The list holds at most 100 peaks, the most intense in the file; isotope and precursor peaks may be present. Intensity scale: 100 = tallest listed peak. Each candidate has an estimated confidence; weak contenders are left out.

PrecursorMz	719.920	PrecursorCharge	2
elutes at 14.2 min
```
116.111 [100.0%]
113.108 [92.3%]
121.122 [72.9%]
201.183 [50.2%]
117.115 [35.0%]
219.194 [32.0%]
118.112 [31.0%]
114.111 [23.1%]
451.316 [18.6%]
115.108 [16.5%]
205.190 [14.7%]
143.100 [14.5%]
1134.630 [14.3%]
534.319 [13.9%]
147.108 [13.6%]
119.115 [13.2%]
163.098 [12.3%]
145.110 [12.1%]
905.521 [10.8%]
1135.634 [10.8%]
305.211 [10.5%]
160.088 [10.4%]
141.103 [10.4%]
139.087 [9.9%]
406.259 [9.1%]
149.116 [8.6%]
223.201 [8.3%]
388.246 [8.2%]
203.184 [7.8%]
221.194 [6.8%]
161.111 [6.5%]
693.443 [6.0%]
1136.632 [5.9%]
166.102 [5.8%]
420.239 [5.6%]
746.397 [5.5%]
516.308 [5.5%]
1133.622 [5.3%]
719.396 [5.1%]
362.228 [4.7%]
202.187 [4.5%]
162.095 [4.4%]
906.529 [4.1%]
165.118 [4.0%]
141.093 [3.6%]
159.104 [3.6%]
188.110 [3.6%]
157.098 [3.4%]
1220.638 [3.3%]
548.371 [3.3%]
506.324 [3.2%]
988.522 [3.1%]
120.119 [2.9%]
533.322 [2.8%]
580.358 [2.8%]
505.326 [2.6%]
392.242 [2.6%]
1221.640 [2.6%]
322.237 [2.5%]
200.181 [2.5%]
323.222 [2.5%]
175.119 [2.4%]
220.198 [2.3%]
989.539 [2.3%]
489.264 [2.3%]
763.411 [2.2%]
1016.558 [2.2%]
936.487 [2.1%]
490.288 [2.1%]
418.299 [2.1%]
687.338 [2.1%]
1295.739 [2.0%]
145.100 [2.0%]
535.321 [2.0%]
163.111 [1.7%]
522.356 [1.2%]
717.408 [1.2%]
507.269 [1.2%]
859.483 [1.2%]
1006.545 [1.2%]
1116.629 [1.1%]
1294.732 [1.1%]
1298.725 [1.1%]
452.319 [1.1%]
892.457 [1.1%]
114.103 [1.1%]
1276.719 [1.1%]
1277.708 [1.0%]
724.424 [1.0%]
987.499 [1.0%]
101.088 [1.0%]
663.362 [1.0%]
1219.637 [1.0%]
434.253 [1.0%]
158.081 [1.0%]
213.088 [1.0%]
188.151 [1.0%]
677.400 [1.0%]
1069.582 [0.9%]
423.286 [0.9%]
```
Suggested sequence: (itraq8)-TQPDLEK(itraq8) (0.98)
Elemental formula: C49[13C]14H107N15[15N]2O20
Intensity explained: 56%
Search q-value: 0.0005
Precursor neutral mass: 1437.825 Da
Residues the ladder does not order: P3-D4
Annotation: [(113.108, "reporter"), (114.103, "reporter"), (114.111, "reporter"), (115.108, "reporter"), (116.111, "reporter"), (117.115, "reporter"), (118.112, "reporter"), (119.115, "reporter"), (120.119, "reporter"), (121.122, "reporter"), (305.211, "whole tag"), (406.259, "b1"), (451.316, "y1"), (452.319, "y1 isotope"), (506.324, "a2"), (516.308, "b2-18"), (534.319, "b2"), (535.321, "b2 isotope"), (580.358, "y2"), (693.443, "y3"), (746.397, "b4"), (859.483, "b5"), (905.521, "y5"), (906.529, "y5 isotope"), (988.522, "b6"), (1016.558, "y6-17")]

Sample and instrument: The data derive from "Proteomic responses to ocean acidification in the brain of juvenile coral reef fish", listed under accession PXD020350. The specimen is from Acanthochromis polyacanthus. Recorded for this sample: material: whole brain; time: juvenile, 5 weeks old; extract: protein, tryptic peptides, SCX fractionated; mixed channels: control and elevated CO2 (short-term, long-term, inter-generational) for sensitive and tolerant parental phenotypes. Peptides were produced with trypsin as the protease. MS used: Q Exactive HF.